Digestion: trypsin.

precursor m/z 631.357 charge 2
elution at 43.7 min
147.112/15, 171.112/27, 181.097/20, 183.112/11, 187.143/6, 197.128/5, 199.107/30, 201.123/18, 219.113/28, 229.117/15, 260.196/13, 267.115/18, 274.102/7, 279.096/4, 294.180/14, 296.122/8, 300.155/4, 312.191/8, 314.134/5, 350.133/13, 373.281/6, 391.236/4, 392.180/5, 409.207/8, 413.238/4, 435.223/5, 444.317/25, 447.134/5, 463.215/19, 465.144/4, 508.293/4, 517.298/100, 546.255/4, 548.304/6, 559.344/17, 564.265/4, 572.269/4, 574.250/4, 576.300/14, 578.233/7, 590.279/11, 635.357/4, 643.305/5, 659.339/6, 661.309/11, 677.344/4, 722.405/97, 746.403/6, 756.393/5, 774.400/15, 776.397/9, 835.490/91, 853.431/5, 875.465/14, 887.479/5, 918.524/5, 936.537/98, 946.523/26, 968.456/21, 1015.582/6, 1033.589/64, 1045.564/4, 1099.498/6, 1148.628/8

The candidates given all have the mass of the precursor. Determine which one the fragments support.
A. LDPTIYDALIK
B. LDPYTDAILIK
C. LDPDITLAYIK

LDPTIYDALIK, candidate A.

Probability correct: 0.99
Fragment ions: y1+ at 147.11; y2+ at 260.20; y3+ at 373.28; y4+ at 444.32; y5+ at 559.34; y6+ at 722.41; y7+ at 835.49; y8+ at 936.54; y9+ at 1033.59; y9++ at 517.30; b2+ at 229.12; y8-H2O+ at 918.52; y9-H2O+ at 1015.58; y9-H2O++ at 508.29; b4-H2O+ at 409.21; a2+ at 201.12; int. PT-CO at 171.11; int. PT-H2O at 181.10; int. PT at 199.11; int. YD at 279.10; int. PTI-H2O at 294.18; int. DPT-H2O at 296.12; int. DAL at 300.16; int. PTI at 312.19; int. DPT at 314.13; int. YDA at 350.13; int. IYD at 392.18; int. DALI at 413.24; int. IYDA at 463.22; int. PTIYD at 590.28
Another precursor seems to contribute: YMDMSMIIMK [z=2] - y3+ at 391.24; y5+ at 635.36; y7+ at 853.43; y8+ at 968.46; y9+ at 1099.50